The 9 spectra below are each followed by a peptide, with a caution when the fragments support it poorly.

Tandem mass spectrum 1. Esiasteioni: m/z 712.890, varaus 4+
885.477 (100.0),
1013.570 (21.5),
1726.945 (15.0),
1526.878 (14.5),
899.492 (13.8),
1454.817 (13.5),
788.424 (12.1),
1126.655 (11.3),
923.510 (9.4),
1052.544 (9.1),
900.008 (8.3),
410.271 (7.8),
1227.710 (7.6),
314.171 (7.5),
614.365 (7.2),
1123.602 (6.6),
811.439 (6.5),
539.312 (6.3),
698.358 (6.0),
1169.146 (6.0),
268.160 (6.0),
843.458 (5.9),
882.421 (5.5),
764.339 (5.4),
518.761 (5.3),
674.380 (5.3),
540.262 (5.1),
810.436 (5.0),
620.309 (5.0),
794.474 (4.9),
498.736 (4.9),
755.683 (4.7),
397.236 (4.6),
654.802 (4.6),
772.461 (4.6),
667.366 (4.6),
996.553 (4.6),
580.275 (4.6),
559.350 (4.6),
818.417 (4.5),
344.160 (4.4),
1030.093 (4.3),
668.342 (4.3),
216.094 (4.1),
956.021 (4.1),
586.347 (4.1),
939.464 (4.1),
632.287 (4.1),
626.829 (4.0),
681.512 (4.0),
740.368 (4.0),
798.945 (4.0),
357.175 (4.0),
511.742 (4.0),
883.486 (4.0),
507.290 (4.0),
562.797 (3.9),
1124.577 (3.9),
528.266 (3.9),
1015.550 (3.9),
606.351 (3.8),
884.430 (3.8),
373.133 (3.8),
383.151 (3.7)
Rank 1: LEAAKPALEEAEAALNTIKPNDIATVR
Confidence in the match: high, 99%
Explained peaks:
885.477 (100.0) <y8>,
1013.570 (21.5) <y9>,
1726.945 (15.0) <?>,
1526.878 (14.5) <?>,
899.492 (13.8) <?>,
1454.817 (13.5) <y13>,
788.424 (12.1) <y7>,
1126.655 (11.3) <y10>,
923.510 (9.4) <b9>,
1052.544 (9.1) <b10>,
900.008 (8.3) <?>,
410.271 (7.8) <?>,
1227.710 (7.6) <y11>,
314.171 (7.5) <b3>,
614.365 (7.2) <y11++>,
1123.602 (6.6) <b11>,
811.439 (6.5) <b16++>,
539.312 (6.3) <?>,
698.358 (6.0) <?>,
1169.146 (6.0) <?>,
268.160 (6.0) <?>,
843.458 (5.9) <?>,
882.421 (5.5) <?>,
764.339 (5.4) <?>,
518.761 (5.3) <?>,
674.380 (5.3) <y6>,
540.262 (5.1) <internal PALEE>,
810.436 (5.0) <?>,
620.309 (5.0) <?>,
794.474 (4.9) <b8>,
498.736 (4.9) <?>,
755.683 (4.7) <?>,
397.236 (4.6) <?>,
654.802 (4.6) <?>,
772.461 (4.6) <?>,
667.366 (4.6) <?>,
996.553 (4.6) <y9-NH3>,
580.275 (4.6) <?>,
559.350 (4.6) <y5>,
818.417 (4.5) <?>,
344.160 (4.4) <?>,
1030.093 (4.3) <?>,
668.342 (4.3) <?>,
216.094 (4.1) <?>,
956.021 (4.1) <?>,
586.347 (4.1) <?>,
939.464 (4.1) <?>,
632.287 (4.1) <?>,
626.829 (4.0) <b12++>,
681.512 (4.0) <?>,
740.368 (4.0) <?>,
798.945 (4.0) <y15++>,
357.175 (4.0) <?>,
511.742 (4.0) <?>,
883.486 (4.0) <?>,
507.290 (4.0) <y9++>,
562.797 (3.9) <?>,
1124.577 (3.9) <?>,
528.266 (3.9) <?>,
1015.550 (3.9) <?>,
606.351 (3.8) <?>,
884.430 (3.8) <?>,
373.133 (3.8) <?>,
383.151 (3.7) <?>

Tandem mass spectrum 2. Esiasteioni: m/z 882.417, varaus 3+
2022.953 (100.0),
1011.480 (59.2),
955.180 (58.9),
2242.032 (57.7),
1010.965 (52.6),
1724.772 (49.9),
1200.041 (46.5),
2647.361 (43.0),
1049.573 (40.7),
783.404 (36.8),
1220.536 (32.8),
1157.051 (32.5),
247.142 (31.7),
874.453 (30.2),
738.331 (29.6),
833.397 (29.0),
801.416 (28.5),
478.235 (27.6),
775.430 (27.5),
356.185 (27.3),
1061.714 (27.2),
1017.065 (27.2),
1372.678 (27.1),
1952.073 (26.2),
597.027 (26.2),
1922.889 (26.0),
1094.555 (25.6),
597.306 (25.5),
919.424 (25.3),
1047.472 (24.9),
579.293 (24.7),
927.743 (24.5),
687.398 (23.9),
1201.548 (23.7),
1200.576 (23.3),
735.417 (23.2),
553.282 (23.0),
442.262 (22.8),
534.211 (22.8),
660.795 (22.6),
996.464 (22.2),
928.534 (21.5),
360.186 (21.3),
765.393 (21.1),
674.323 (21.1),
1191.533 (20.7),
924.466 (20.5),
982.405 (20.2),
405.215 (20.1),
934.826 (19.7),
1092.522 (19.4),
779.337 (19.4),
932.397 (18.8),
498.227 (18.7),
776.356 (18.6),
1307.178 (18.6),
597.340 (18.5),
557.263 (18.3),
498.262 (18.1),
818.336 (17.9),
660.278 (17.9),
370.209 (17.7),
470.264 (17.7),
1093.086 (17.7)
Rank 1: VFGTGYPSLATMTVSDWYEQHQK
Confidence in the match: fairly high, 90%
Explained peaks:
2022.953 (100.0) <?>,
1011.480 (59.2) <?>,
955.180 (58.9) <?>,
2242.032 (57.7) <?>,
1010.965 (52.6) <y17++>,
1724.772 (49.9) <?>,
1200.041 (46.5) <y21++>,
2647.361 (43.0) <?>,
1049.573 (40.7) <?>,
783.404 (36.8) <?>,
1220.536 (32.8) <y9>,
1157.051 (32.5) <?>,
247.142 (31.7) <b2>,
874.453 (30.2) <?>,
738.331 (29.6) <?>,
833.397 (29.0) <?>,
801.416 (28.5) <?>,
478.235 (27.6) <?>,
775.430 (27.5) <?>,
356.185 (27.3) <?>,
1061.714 (27.2) <?>,
1017.065 (27.2) <?>,
1372.678 (27.1) <?>,
1952.073 (26.2) <?>,
597.027 (26.2) <?>,
1922.889 (26.0) <?>,
1094.555 (25.6) <b11>,
597.306 (25.5) <?>,
919.424 (25.3) <?>,
1047.472 (24.9) <?>,
579.293 (24.7) <?>,
927.743 (24.5) <?>,
687.398 (23.9) <?>,
1201.548 (23.7) <?>,
1200.576 (23.3) <?>,
735.417 (23.2) <?>,
553.282 (23.0) <?>,
442.262 (22.8) <?>,
534.211 (22.8) <?>,
660.795 (22.6) <?>,
996.464 (22.2) <?>,
928.534 (21.5) <?>,
360.186 (21.3) <?>,
765.393 (21.1) <?>,
674.323 (21.1) <?>,
1191.533 (20.7) <y21-NH3++>,
924.466 (20.5) <?>,
982.405 (20.2) <?>,
405.215 (20.1) <b4>,
934.826 (19.7) <?>,
1092.522 (19.4) <y18++>,
779.337 (19.4) <?>,
932.397 (18.8) <?>,
498.227 (18.7) <?>,
776.356 (18.6) <y12++>,
1307.178 (18.6) <?>,
597.340 (18.5) <?>,
557.263 (18.3) <?>,
498.262 (18.1) <?>,
818.336 (17.9) <?>,
660.278 (17.9) <?>,
370.209 (17.7) <?>,
470.264 (17.7) <?>,
1093.086 (17.7) <?>

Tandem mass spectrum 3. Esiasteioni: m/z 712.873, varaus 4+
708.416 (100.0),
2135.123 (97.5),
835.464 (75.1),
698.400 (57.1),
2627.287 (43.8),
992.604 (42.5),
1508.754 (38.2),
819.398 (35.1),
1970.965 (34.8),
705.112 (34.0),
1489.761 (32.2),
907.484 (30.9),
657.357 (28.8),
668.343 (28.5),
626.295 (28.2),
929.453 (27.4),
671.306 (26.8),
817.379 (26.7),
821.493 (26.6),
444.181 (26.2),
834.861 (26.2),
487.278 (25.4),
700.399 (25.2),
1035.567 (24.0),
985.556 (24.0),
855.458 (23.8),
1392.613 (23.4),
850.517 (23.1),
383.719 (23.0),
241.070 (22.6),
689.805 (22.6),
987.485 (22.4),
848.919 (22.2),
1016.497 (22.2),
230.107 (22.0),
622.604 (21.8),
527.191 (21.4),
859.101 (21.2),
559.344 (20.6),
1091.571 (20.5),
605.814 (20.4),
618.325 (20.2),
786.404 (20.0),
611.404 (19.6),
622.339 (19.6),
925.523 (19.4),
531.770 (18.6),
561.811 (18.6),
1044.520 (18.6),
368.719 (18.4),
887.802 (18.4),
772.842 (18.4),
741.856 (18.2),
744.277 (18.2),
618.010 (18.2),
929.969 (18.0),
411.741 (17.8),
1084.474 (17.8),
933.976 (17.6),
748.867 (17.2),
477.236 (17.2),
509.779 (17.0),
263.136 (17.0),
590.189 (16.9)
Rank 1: GINLNRPILYGEQEESTVHIGHMLK
Confidence in the match: fairly high, 90%
Explained peaks:
708.416 (100.0) <?>,
2135.123 (97.5) <?>,
835.464 (75.1) <y7>,
698.400 (57.1) <y6>,
2627.287 (43.8) <?>,
992.604 (42.5) <?>,
1508.754 (38.2) <y13>,
819.398 (35.1) <y14++>,
1970.965 (34.8) <y17>,
705.112 (34.0) <?>,
1489.761 (32.2) <?>,
907.484 (30.9) <?>,
657.357 (28.8) <?>,
668.343 (28.5) <?>,
626.295 (28.2) <?>,
929.453 (27.4) <y16++>,
671.306 (26.8) <?>,
817.379 (26.7) <?>,
821.493 (26.6) <?>,
444.181 (26.2) <?>,
834.861 (26.2) <?>,
487.278 (25.4) <?>,
700.399 (25.2) <?>,
1035.567 (24.0) <y9>,
985.556 (24.0) <?>,
855.458 (23.8) <y22+++>,
1392.613 (23.4) <?>,
850.517 (23.1) <?>,
383.719 (23.0) <?>,
241.070 (22.6) <?>,
689.805 (22.6) <?>,
987.485 (22.4) <?>,
848.919 (22.2) <?>,
1016.497 (22.2) <?>,
230.107 (22.0) <?>,
622.604 (21.8) <?>,
527.191 (21.4) <?>,
859.101 (21.2) <?>,
559.344 (20.6) <?>,
1091.571 (20.5) <?>,
605.814 (20.4) <?>,
618.325 (20.2) <?>,
786.404 (20.0) <?>,
611.404 (19.6) <?>,
622.339 (19.6) <?>,
925.523 (19.4) <?>,
531.770 (18.6) <?>,
561.811 (18.6) <y10++>,
1044.520 (18.6) <?>,
368.719 (18.4) <?>,
887.802 (18.4) <?>,
772.842 (18.4) <?>,
741.856 (18.2) <?>,
744.277 (18.2) <?>,
618.010 (18.2) <?>,
929.969 (18.0) <?>,
411.741 (17.8) <?>,
1084.474 (17.8) <?>,
933.976 (17.6) <?>,
748.867 (17.2) <?>,
477.236 (17.2) <?>,
509.779 (17.0) <y9-NH3++>,
263.136 (17.0) <?>,
590.189 (16.9) <?>

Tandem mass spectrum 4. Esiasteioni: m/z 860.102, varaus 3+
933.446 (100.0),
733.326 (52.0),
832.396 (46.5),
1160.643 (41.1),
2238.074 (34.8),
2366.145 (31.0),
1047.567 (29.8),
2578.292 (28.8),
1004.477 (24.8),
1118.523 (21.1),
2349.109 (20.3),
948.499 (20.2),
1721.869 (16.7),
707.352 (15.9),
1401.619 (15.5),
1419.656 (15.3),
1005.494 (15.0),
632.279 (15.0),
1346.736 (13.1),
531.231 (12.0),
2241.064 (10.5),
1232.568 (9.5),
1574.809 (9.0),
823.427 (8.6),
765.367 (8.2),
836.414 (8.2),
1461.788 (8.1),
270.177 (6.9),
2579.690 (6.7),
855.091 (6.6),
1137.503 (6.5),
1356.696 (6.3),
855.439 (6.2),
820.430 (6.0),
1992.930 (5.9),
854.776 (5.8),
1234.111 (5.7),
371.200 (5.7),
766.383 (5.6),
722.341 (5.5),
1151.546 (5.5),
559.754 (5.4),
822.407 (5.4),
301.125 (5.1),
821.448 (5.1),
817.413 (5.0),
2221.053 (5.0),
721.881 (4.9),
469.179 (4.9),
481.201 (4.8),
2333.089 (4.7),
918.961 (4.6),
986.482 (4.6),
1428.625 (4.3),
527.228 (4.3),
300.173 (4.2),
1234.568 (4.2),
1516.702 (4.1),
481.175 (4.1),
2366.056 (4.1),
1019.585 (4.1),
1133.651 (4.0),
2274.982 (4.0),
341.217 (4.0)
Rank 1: IVGAPMHDLLLWNNATVTTC(cam)HSK
Confidence in the match: high, 99%
Explained peaks:
933.446 (100.0) <y8>,
733.326 (52.0) <y6>,
832.396 (46.5) <y7>,
1160.643 (41.1) <b11>,
2238.074 (34.8) <y19>,
2366.145 (31.0) <y21>,
1047.567 (29.8) <b10>,
2578.292 (28.8) <parent>,
1004.477 (24.8) <y9>,
1118.523 (21.1) <y10>,
2349.109 (20.3) <y21-NH3>,
948.499 (20.2) <?>,
1721.869 (16.7) <?>,
707.352 (15.9) <internal PMHDLL>,
1401.619 (15.5) <y12-NH3>,
1419.656 (15.3) <?>,
1005.494 (15.0) <y17++>,
632.279 (15.0) <y5>,
1346.736 (13.1) <b12>,
531.231 (12.0) <y4>,
2241.064 (10.5) <?>,
1232.568 (9.5) <y11>,
1574.809 (9.0) <b14>,
823.427 (8.6) <b15++>,
765.367 (8.2) <?>,
836.414 (8.2) <?>,
1461.788 (8.1) <?>,
270.177 (6.9) <b3>,
2579.690 (6.7) <?>,
855.091 (6.6) <?>,
1137.503 (6.5) <?>,
1356.696 (6.3) <?>,
855.439 (6.2) <?>,
820.430 (6.0) <?>,
1992.930 (5.9) <y17-NH3>,
854.776 (5.8) <?>,
1234.111 (5.7) <?>,
371.200 (5.7) <y3>,
766.383 (5.6) <?>,
722.341 (5.5) <?>,
1151.546 (5.5) <?>,
559.754 (5.4) <?>,
822.407 (5.4) <y22+++>,
301.125 (5.1) <?>,
821.448 (5.1) <?>,
817.413 (5.0) <?>,
2221.053 (5.0) <y19-NH3>,
721.881 (4.9) <b13-H2O++>,
469.179 (4.9) <?>,
481.201 (4.8) <?>,
2333.089 (4.7) <?>,
918.961 (4.6) <?>,
986.482 (4.6) <y9-H2O>,
1428.625 (4.3) <?>,
527.228 (4.3) <?>,
300.173 (4.2) <internal LW>,
1234.568 (4.2) <?>,
1516.702 (4.1) <?>,
481.175 (4.1) <?>,
2366.056 (4.1) <?>,
1019.585 (4.1) <?>,
1133.651 (4.0) <?>,
2274.982 (4.0) <?>,
341.217 (4.0) <b4>

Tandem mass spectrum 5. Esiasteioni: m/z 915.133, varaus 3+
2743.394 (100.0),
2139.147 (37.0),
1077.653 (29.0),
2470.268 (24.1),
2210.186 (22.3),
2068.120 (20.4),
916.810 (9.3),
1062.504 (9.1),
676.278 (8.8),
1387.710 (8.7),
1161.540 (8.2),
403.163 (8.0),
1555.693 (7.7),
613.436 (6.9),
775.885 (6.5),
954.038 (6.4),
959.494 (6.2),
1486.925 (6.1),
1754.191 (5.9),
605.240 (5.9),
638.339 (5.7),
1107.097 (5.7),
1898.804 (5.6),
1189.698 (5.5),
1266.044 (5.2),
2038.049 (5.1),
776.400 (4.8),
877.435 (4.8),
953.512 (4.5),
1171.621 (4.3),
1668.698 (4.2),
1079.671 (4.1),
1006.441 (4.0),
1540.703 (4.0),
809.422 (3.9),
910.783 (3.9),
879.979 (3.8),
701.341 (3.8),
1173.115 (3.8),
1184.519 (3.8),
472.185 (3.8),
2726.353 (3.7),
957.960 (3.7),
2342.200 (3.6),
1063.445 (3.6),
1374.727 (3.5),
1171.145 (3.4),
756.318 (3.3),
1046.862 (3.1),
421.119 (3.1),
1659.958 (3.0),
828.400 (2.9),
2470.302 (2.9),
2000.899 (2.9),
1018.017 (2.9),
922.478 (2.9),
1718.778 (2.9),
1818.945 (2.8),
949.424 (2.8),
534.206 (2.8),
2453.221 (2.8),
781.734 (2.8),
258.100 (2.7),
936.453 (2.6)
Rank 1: IC(cam)EMAAYFTHSNLQPVHMILVLR
Confidence in the match: fairly high, 90%
Explained peaks:
2743.394 (100.0) <parent>,
2139.147 (37.0) <y18>,
1077.653 (29.0) <y9>,
2470.268 (24.1) <y21>,
2210.186 (22.3) <y19>,
2068.120 (20.4) <y17>,
916.810 (9.3) <?>,
1062.504 (9.1) <?>,
676.278 (8.8) <b6>,
1387.710 (8.7) <?>,
1161.540 (8.2) <?>,
403.163 (8.0) <b3>,
1555.693 (7.7) <?>,
613.436 (6.9) <y5>,
775.885 (6.5) <?>,
954.038 (6.4) <?>,
959.494 (6.2) <?>,
1486.925 (6.1) <?>,
1754.191 (5.9) <?>,
605.240 (5.9) <b5>,
638.339 (5.7) <?>,
1107.097 (5.7) <?>,
1898.804 (5.6) <?>,
1189.698 (5.5) <?>,
1266.044 (5.2) <?>,
2038.049 (5.1) <?>,
776.400 (4.8) <?>,
877.435 (4.8) <y22+++>,
953.512 (4.5) <?>,
1171.621 (4.3) <?>,
1668.698 (4.2) <?>,
1079.671 (4.1) <?>,
1006.441 (4.0) <?>,
1540.703 (4.0) <?>,
809.422 (3.9) <?>,
910.783 (3.9) <?>,
879.979 (3.8) <?>,
701.341 (3.8) <?>,
1173.115 (3.8) <?>,
1184.519 (3.8) <?>,
472.185 (3.8) <?>,
2726.353 (3.7) <?>,
957.960 (3.7) <?>,
2342.200 (3.6) <?>,
1063.445 (3.6) <?>,
1374.727 (3.5) <?>,
1171.145 (3.4) <?>,
756.318 (3.3) <?>,
1046.862 (3.1) <?>,
421.119 (3.1) <internal C(cam)EM>,
1659.958 (3.0) <?>,
828.400 (2.9) <?>,
2470.302 (2.9) <?>,
2000.899 (2.9) <?>,
1018.017 (2.9) <?>,
922.478 (2.9) <?>,
1718.778 (2.9) <?>,
1818.945 (2.8) <?>,
949.424 (2.8) <?>,
534.206 (2.8) <b4>,
2453.221 (2.8) <y21-NH3>,
781.734 (2.8) <?>,
258.100 (2.7) <?>,
936.453 (2.6) <?>

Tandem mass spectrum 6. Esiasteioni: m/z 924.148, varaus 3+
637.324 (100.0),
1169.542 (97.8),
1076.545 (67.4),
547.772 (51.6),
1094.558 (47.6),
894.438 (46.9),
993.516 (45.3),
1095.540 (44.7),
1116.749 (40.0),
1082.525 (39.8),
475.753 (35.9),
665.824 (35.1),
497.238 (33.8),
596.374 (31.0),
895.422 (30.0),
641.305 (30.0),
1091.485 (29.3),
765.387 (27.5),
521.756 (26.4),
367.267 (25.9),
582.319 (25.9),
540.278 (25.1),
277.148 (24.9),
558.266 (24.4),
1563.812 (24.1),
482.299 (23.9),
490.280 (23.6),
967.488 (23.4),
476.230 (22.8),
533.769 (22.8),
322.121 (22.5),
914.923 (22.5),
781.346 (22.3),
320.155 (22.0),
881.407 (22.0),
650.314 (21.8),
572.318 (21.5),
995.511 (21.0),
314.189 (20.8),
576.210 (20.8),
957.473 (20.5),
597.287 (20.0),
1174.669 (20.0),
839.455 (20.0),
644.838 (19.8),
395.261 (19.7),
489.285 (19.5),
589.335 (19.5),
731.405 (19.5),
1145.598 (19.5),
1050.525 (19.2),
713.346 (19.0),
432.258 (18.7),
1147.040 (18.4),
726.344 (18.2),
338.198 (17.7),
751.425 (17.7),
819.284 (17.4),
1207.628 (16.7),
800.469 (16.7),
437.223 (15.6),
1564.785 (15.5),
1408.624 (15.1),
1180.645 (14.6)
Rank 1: HTLIGDQEVTLPAILSDDTYVGLSGR
Confidence in the match: fairly high, 90%
Explained peaks:
637.324 (100.0) <b6>,
1169.542 (97.8) <y11>,
1076.545 (67.4) <b10-H2O>,
547.772 (51.6) <b10++>,
1094.558 (47.6) <b10>,
894.438 (46.9) <b8>,
993.516 (45.3) <b9>,
1095.540 (44.7) <?>,
1116.749 (40.0) <?>,
1082.525 (39.8) <y10>,
475.753 (35.9) <?>,
665.824 (35.1) <?>,
497.238 (33.8) <?>,
596.374 (31.0) <?>,
895.422 (30.0) <?>,
641.305 (30.0) <?>,
1091.485 (29.3) <?>,
765.387 (27.5) <b7>,
521.756 (26.4) <?>,
367.267 (25.9) <?>,
582.319 (25.9) <?>,
540.278 (25.1) <?>,
277.148 (24.9) <?>,
558.266 (24.4) <?>,
1563.812 (24.1) <y15>,
482.299 (23.9) <internal PAILS>,
490.280 (23.6) <?>,
967.488 (23.4) <y9>,
476.230 (22.8) <?>,
533.769 (22.8) <?>,
322.121 (22.5) <?>,
914.923 (22.5) <?>,
781.346 (22.3) <?>,
320.155 (22.0) <?>,
881.407 (22.0) <?>,
650.314 (21.8) <?>,
572.318 (21.5) <?>,
995.511 (21.0) <?>,
314.189 (20.8) <?>,
576.210 (20.8) <?>,
957.473 (20.5) <?>,
597.287 (20.0) <?>,
1174.669 (20.0) <?>,
839.455 (20.0) <?>,
644.838 (19.8) <?>,
395.261 (19.7) <?>,
489.285 (19.5) <y5>,
589.335 (19.5) <?>,
731.405 (19.5) <?>,
1145.598 (19.5) <?>,
1050.525 (19.2) <?>,
713.346 (19.0) <?>,
432.258 (18.7) <y4>,
1147.040 (18.4) <?>,
726.344 (18.2) <?>,
338.198 (17.7) <?>,
751.425 (17.7) <?>,
819.284 (17.4) <?>,
1207.628 (16.7) <b11>,
800.469 (16.7) <?>,
437.223 (15.6) <?>,
1564.785 (15.5) <?>,
1408.624 (15.1) <?>,
1180.645 (14.6) <?>

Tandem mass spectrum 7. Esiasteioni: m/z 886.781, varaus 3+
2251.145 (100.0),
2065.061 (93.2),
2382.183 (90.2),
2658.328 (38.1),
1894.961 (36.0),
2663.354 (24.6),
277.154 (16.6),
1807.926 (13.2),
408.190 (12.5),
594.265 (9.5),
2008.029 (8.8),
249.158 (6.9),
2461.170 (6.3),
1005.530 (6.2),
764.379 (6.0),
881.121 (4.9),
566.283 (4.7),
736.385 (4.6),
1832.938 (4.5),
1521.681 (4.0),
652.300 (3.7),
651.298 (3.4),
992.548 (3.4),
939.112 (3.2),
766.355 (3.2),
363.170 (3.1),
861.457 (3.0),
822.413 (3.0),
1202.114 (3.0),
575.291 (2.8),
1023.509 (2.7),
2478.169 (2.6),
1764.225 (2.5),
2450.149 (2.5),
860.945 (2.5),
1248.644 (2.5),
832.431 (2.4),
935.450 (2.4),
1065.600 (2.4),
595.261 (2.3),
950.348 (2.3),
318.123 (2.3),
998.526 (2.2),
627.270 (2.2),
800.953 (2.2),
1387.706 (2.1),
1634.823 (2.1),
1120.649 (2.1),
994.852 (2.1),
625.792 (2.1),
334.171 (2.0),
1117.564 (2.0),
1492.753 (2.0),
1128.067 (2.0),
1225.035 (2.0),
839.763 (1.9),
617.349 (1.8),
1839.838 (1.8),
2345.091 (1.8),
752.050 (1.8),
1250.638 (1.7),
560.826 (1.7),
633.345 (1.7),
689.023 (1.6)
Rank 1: YLMWGLSSDLWGEKPNTSYIIGK
Confidence in the match: fairly high, 90%
Explained peaks:
2251.145 (100.0) <y20>,
2065.061 (93.2) <y19>,
2382.183 (90.2) <y21>,
2658.328 (38.1) <parent>,
1894.961 (36.0) <y17>,
2663.354 (24.6) <?>,
277.154 (16.6) <b2>,
1807.926 (13.2) <y16>,
408.190 (12.5) <b3>,
594.265 (9.5) <b4>,
2008.029 (8.8) <y18>,
249.158 (6.9) <a2>,
2461.170 (6.3) <?>,
1005.530 (6.2) <?>,
764.379 (6.0) <b6>,
881.121 (4.9) <parent-NH3+++>,
566.283 (4.7) <a4>,
736.385 (4.6) <a6>,
1832.938 (4.5) <?>,
1521.681 (4.0) <?>,
652.300 (3.7) <?>,
651.298 (3.4) <b5>,
992.548 (3.4) <y9>,
939.112 (3.2) <?>,
766.355 (3.2) <?>,
363.170 (3.1) <?>,
861.457 (3.0) <?>,
822.413 (3.0) <?>,
1202.114 (3.0) <?>,
575.291 (2.8) <?>,
1023.509 (2.7) <?>,
2478.169 (2.6) <?>,
1764.225 (2.5) <?>,
2450.149 (2.5) <?>,
860.945 (2.5) <y15++>,
1248.644 (2.5) <?>,
832.431 (2.4) <y22+++>,
935.450 (2.4) <?>,
1065.600 (2.4) <?>,
595.261 (2.3) <?>,
950.348 (2.3) <?>,
318.123 (2.3) <?>,
998.526 (2.2) <?>,
627.270 (2.2) <?>,
800.953 (2.2) <?>,
1387.706 (2.1) <?>,
1634.823 (2.1) <?>,
1120.649 (2.1) <y10>,
994.852 (2.1) <?>,
625.792 (2.1) <?>,
334.171 (2.0) <?>,
1117.564 (2.0) <y20-NH3++>,
1492.753 (2.0) <y13>,
1128.067 (2.0) <?>,
1225.035 (2.0) <?>,
839.763 (1.9) <?>,
617.349 (1.8) <?>,
1839.838 (1.8) <?>,
2345.091 (1.8) <?>,
752.050 (1.8) <?>,
1250.638 (1.7) <?>,
560.826 (1.7) <y10++>,
633.345 (1.7) <?>,
689.023 (1.6) <?>

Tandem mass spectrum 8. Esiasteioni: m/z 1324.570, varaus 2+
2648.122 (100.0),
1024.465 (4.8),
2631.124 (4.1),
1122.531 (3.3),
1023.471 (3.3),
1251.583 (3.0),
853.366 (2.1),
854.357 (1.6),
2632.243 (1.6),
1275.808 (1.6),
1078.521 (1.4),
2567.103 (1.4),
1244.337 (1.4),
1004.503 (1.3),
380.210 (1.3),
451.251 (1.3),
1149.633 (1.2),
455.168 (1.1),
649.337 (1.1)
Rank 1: ESFEGQM(ox)TEDNIEVGIC(cam)NEAGFR
Confidence in the match: low, 60%
Competing matches: something else [low, 40%]
Explained peaks:
2648.122 (100.0) <parent>,
1024.465 (4.8) <?>,
2631.124 (4.1) <?>,
1122.531 (3.3) <y10>,
1023.471 (3.3) <y9>,
1251.583 (3.0) <y11>,
853.366 (2.1) <y7>,
854.357 (1.6) <?>,
2632.243 (1.6) <?>,
1275.808 (1.6) <?>,
1078.521 (1.4) <?>,
2567.103 (1.4) <?>,
1244.337 (1.4) <?>,
1004.503 (1.3) <?>,
380.210 (1.3) <?>,
451.251 (1.3) <?>,
1149.633 (1.2) <?>,
455.168 (1.1) <?>,
649.337 (1.1) <?>

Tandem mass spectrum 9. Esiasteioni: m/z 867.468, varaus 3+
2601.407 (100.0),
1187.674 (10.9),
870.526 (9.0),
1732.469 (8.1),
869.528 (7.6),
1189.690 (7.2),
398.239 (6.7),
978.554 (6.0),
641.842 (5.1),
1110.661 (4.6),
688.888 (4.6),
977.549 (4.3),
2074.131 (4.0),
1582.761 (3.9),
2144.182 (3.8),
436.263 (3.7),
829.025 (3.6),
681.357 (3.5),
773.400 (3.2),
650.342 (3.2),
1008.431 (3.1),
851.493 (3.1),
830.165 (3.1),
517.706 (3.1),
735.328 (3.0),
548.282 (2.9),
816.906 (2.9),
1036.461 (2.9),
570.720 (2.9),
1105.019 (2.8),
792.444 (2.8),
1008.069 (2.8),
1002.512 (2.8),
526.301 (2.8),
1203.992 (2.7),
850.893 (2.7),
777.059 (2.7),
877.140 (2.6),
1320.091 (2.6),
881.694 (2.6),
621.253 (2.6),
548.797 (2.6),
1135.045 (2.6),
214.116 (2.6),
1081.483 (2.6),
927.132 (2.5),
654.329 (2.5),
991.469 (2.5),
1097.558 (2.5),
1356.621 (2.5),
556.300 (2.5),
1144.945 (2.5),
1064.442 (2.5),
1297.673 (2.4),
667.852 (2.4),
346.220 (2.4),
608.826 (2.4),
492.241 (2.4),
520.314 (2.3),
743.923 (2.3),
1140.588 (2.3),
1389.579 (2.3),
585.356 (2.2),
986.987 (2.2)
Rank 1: HEVGYVLGQLQHEAAVPGLAATLAR
Confidence in the match: fairly high, 90%
Explained peaks:
2601.407 (100.0) <?>,
1187.674 (10.9) <?>,
870.526 (9.0) <?>,
1732.469 (8.1) <?>,
869.528 (7.6) <y9>,
1189.690 (7.2) <?>,
398.239 (6.7) <?>,
978.554 (6.0) <?>,
641.842 (5.1) <?>,
1110.661 (4.6) <y12>,
688.888 (4.6) <y14++>,
977.549 (4.3) <?>,
2074.131 (4.0) <?>,
1582.761 (3.9) <?>,
2144.182 (3.8) <?>,
436.263 (3.7) <?>,
829.025 (3.6) <?>,
681.357 (3.5) <b12++>,
773.400 (3.2) <?>,
650.342 (3.2) <?>,
1008.431 (3.1) <?>,
851.493 (3.1) <y9-H2O>,
830.165 (3.1) <?>,
517.706 (3.1) <?>,
735.328 (3.0) <?>,
548.282 (2.9) <?>,
816.906 (2.9) <b15++>,
1036.461 (2.9) <?>,
570.720 (2.9) <?>,
1105.019 (2.8) <?>,
792.444 (2.8) <?>,
1008.069 (2.8) <y20++>,
1002.512 (2.8) <?>,
526.301 (2.8) <?>,
1203.992 (2.7) <?>,
850.893 (2.7) <?>,
777.059 (2.7) <?>,
877.140 (2.6) <?>,
1320.091 (2.6) <?>,
881.694 (2.6) <?>,
621.253 (2.6) <?>,
548.797 (2.6) <b10++>,
1135.045 (2.6) <?>,
214.116 (2.6) <?>,
1081.483 (2.6) <?>,
927.132 (2.5) <?>,
654.329 (2.5) <?>,
991.469 (2.5) <?>,
1097.558 (2.5) <?>,
1356.621 (2.5) <?>,
556.300 (2.5) <?>,
1144.945 (2.5) <?>,
1064.442 (2.5) <?>,
1297.673 (2.4) <?>,
667.852 (2.4) <?>,
346.220 (2.4) <?>,
608.826 (2.4) <?>,
492.241 (2.4) <b9++>,
520.314 (2.3) <y11++>,
743.923 (2.3) <y15-H2O++>,
1140.588 (2.3) <?>,
1389.579 (2.3) <?>,
585.356 (2.2) <?>,
986.987 (2.2) <?>

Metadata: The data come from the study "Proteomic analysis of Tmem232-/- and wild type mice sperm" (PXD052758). The biological material was derived from Mus musculus. The study asks how loss of the transmembrane protein TMEM232 causes immotile, malformed sperm and male infertility in mice. Sperm from caudal epididymides of three Tmem232 knockout and three wild-type adult mice were compared by TMT-labelled quantitative proteomics. Proteolysis was carried out with trypsin. Mass spectrometer used: timsTOF Pro. Fragments with a clear isotope pattern were recalculated as singly charged ions.